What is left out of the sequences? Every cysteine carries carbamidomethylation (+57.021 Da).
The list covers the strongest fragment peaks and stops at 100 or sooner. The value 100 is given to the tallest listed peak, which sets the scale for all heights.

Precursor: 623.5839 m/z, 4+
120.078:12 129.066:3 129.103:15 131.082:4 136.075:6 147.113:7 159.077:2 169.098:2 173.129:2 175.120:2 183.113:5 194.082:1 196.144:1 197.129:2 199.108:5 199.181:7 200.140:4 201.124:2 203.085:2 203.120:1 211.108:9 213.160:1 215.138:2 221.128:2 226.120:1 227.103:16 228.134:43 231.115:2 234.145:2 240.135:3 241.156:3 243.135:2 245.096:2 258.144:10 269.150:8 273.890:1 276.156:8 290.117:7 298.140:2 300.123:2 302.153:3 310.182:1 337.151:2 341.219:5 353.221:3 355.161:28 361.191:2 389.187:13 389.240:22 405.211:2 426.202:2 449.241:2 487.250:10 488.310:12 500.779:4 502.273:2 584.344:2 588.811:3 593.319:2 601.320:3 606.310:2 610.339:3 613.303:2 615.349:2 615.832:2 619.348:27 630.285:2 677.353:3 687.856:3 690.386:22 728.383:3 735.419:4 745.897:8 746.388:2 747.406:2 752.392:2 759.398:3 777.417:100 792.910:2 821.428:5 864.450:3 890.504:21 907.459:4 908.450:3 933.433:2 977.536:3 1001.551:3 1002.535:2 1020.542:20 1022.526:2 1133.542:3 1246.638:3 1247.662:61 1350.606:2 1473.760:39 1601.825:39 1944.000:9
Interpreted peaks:
  129.103 y(1)-H2O
  131.082 int(SA-CO)
  147.113 y(1)
  159.077 int(SA)
  169.098 int(AP)
  173.129 int(IS-CO)
  183.113 int(IS-H2O)
  199.108 int(PE-CO)
  200.140 a(2)
  201.124 int(IS)
  203.085 int(AM)
  203.120 int(MV-CO)
  211.108 b(2)-NH3
  213.160 int(VL)
  215.138 int(LE-CO)
  227.103 int(PE)
  228.134 b(2)
  231.115 int(MV)
  243.135 int(LE)
  258.144 y(2)-H2O
  276.156 y(2)
  290.117 int(SAM)
  298.140 int(APE)
  302.153 int(AMV)
  310.182 y(5)^2
  337.151 int(PEQ-H2O)
  341.219 b(3)
  355.161 int(PEQ)
  389.187 int(SAMV)
  389.240 y(3)
  426.202 int(APEQ)
  487.250 int(KDKD)
  488.310 y(4)
  500.779 y(9)-H2O^2
  584.344 b(5)
  588.811 b(10)^2
  601.320 b(16)^3
  619.348 y(5)
  690.386 y(6)
  728.383 b(13)-H2O^2
  777.417 y(7)
  890.504 y(8)
  1247.662 b(11)
  1473.760 b(13)
  1601.825 b(14)
Potential peptides:
#1 VQIKDKDTTFAPEQISAMVLEK, 99%
Modifications: none; Molecular formula: C110H183N27O36S; Calculated monoisotopic mass: 2490.3040 Da; From protein: Endoplasmic reticulum chaperone BIP (PF3D7_0917900, Q8I2X4); Order taken from the database: V1-Q2, K4-D5, K6-F10, P12-E13

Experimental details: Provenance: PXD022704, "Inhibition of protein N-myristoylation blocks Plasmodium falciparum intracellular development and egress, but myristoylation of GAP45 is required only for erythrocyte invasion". The sample was sourced from Plasmodium falciparum 3D7. Recorded for this sample: strain: 3D7; material: schizont-stage parasites (saponin-lysed infected erythrocytes); treatment: vehicle (DMSO); time: 11 hours labelling, 34 to 45 hours post-invasion; medium: RPMI 1640 with Albumax II; extract: YnMyr-labelled proteins, neutravidin enriched. Proteins were subjected to digestion with trypsin. Measured on Q Exactive.